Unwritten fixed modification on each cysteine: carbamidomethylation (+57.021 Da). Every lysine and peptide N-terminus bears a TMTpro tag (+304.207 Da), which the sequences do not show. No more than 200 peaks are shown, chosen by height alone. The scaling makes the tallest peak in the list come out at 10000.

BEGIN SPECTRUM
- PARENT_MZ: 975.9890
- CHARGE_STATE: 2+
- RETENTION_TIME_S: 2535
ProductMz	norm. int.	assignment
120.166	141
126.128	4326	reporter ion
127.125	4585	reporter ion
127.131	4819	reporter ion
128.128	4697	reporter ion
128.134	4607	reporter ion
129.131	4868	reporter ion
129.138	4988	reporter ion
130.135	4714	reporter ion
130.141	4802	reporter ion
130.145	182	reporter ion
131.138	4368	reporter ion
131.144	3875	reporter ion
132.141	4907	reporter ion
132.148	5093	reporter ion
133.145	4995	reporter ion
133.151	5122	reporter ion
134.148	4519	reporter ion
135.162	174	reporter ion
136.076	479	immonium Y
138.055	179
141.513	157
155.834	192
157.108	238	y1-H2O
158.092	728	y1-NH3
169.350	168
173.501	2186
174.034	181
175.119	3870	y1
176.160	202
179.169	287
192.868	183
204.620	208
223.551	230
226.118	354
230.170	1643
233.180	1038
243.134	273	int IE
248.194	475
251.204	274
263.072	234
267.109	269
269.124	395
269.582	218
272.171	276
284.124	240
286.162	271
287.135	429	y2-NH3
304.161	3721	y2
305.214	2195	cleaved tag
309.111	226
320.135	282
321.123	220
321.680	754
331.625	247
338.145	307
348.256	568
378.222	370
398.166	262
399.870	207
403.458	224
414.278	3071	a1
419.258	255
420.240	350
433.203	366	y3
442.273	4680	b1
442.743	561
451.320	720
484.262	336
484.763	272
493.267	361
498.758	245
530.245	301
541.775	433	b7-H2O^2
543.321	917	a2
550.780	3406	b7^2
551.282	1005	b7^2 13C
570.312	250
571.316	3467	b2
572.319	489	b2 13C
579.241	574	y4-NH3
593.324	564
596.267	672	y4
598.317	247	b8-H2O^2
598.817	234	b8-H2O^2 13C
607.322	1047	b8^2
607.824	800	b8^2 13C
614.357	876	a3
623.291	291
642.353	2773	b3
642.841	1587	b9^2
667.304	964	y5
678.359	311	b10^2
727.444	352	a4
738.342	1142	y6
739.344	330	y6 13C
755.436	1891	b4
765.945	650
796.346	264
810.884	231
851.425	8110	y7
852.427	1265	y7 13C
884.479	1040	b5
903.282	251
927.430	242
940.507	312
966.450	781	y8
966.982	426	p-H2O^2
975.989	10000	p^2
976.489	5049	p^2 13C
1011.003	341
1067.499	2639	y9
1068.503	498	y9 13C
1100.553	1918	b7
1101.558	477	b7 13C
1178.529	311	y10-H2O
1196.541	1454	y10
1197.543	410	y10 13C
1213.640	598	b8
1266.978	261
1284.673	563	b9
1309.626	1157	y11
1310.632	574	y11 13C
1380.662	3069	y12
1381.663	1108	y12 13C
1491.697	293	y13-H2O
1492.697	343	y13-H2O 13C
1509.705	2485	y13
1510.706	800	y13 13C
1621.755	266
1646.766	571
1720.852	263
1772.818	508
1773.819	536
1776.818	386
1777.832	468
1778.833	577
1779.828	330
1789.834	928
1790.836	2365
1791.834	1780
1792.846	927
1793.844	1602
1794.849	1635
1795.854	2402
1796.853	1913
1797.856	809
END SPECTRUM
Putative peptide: HEAIETDIAAYEER (confident, 99%)
PTMs: only the fixed ones
Formula: C78[13C]7H132N20[15N]2O30
Calculated monoisotopic mass: 1949.9655 Da
Mass error: -1.1 ppm
Bond coverage: 13 of 13
Taxon: Rattus norvegicus
Neutral mass: 1949.963 Da
Order not shown by the fragments: none

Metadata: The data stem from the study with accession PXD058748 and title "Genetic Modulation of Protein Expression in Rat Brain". The sample originates from Rattus norvegicus. Conditions of this sample: material: whole brain. Proteolysis was carried out with trypsin. The mass spectrometer used was Orbitrap Fusion, with HCD as the fragmentation method.